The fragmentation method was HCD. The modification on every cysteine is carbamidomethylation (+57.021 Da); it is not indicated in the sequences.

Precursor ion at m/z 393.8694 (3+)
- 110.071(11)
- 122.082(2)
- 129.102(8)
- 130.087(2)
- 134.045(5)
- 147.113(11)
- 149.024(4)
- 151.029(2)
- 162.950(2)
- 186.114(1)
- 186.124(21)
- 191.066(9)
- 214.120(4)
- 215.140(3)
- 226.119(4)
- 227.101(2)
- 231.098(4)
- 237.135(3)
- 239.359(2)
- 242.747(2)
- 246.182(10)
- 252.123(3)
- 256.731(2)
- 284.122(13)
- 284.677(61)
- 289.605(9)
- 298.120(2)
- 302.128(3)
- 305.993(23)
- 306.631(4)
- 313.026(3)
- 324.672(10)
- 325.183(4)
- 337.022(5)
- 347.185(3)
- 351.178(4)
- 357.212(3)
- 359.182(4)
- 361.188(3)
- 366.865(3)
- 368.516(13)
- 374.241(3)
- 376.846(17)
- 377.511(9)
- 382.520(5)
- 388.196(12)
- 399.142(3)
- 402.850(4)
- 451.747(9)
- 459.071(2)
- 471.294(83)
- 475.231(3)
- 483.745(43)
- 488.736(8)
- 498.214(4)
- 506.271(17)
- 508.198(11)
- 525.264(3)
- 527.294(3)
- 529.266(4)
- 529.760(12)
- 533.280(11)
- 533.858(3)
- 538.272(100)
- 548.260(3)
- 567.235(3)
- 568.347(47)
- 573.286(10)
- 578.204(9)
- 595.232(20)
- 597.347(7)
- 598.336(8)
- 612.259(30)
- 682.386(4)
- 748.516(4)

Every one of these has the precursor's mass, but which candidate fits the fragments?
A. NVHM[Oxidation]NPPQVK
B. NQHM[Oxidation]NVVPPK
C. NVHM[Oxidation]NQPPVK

The answer is A. Matched b and y ions by option: 14 for A, 2 for B and 12 for C.

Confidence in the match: almost certain, 99%
Peak labels: immonium H 110.071; y1-H2O 129.102; y1-NH3 130.087; y1 147.113; a2 186.124; b2 214.120; internal PQ 226.119; internal VH 237.135; y2 246.182; y5++ 284.677; b5-NH3++ 298.120; b5++ 306.631; b3 351.178; y3-NH3 357.212; y3 374.241; parent-NH3+++ 388.196; y8-CH4SO++ 451.747; y4 471.294; y8-NH3++ 475.231; y8++ 483.745; b4 498.214; y9++ 533.280; b5-CH4SO 548.260; y5 568.347; b5-NH3 595.232; b5 612.259; y6 682.386